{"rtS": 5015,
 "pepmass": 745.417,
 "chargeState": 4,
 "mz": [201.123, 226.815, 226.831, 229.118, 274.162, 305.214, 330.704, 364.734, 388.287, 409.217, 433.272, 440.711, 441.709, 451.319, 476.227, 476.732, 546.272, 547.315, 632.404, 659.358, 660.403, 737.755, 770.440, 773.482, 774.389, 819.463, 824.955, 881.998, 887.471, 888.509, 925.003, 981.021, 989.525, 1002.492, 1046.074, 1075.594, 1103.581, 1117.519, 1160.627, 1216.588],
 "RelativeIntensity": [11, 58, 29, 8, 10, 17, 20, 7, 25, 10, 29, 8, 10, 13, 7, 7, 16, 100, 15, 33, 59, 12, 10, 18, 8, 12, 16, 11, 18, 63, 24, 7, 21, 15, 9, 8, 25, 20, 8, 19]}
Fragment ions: 409.22: y(3) +AYR; 546.27: y(4) +H; 659.36: y(5) +I; 774.39: y(6) +D; 887.47: y(7) +L; 1002.49: y(8) +D; 1117.52: y(9) +D; 1216.59: y(10) +V; 824.96: y(11)^2+ +K[TMTpro]; 925.00: y(13)^2+ +SL; 989.53: y(14)^2+ +E; 1046.07: y(15)^2+ +I; 1103.58: y(16)^2+ +D; 433.27: b(1) +[TMTpro]-Q; 547.32: b(2) +N; 660.40: b(3) +L; 773.48: b(4) +L; 888.51: b(5) +D; 1160.63: b(15)^2+; 981.02: y(14)-17^2+; 632.40: a(3); 201.12: int(SL); 229.12: int(LD); 305.21: tag ion
Ranked matches:
1. [TMTpro]-QNLLDIESLK[TMTpro]VDDLDIHAYR (prob. 99%)
Mods: a TMTpro tag on the N-terminus and a TMTpro tag on K10
Chemical formula: C120[13C]14H218N30[15N]4O41
Calculated mass: 2977.6370 Da
Bond coverage: 16 of 19
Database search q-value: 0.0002
Observed mass: 2977.639 Da
Order not fixed by the main ion series: S8-L9, A18-R20

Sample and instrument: Digestion: trypsin. Instrument | Orbitrap Fusion Lumos.